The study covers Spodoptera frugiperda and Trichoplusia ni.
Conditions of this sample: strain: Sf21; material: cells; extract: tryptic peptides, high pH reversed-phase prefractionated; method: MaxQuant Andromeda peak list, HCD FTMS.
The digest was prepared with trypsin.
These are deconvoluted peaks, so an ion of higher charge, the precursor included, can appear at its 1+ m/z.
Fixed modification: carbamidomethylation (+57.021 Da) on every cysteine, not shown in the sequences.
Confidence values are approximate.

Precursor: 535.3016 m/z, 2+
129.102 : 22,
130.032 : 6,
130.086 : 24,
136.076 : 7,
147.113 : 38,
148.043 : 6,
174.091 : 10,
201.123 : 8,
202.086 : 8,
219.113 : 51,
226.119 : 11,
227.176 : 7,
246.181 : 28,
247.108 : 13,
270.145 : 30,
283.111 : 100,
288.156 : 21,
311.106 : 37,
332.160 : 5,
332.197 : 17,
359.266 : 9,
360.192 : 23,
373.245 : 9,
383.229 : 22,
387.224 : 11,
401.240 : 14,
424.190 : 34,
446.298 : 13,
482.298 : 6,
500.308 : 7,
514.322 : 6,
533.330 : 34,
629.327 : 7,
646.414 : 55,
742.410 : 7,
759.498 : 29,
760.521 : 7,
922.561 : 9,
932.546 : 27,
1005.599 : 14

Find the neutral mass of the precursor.
The m/z less the proton mass (1.00728), all multiplied by 2, is 1068.589 Da.

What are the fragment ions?
y1 +K 147.113 | y2 +V 246.181 | y3 +L 359.266 | y4 +S 446.298 | y5 +S 533.330 | y6 +L 646.414 | y7 +I 759.498 | y8 +Y 922.561 | b2 +M[+15.9949]Y 311.106 | b3 +I 424.190 | y1-H2O 129.102 | y1-NH3 130.086 | b2-CH4SO 247.108 | b3-CH4SO 360.192 | a2 283.111 | LS internal 201.123 | IL internal 227.176 | LSS-H2O internal 270.145 | LSS internal 288.156 | SSLV internal 387.224 | ILSS internal 401.240 | imm. Y 136.076

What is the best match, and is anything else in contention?
#1 M[+15.9949]YILSSLVK (0.99)

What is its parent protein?
CDGSH iron-sulfur domain-containing protein 2 homologue (LOC118268411, A0A2H1VQV6, Spodoptera frugiperda), residues 1 to 9.

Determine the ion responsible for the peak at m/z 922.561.
The ion observed at m/z 922.561 is y8. It represents the last 8 residues (YILSSLVK), charge 1+.

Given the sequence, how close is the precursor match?
Calc. m/z 535.3017, error -0.3 ppm.

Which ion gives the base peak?
m/z 283.111 is assigned as a2, that is, the first 2 residues (MY), charge 1+, minus CO.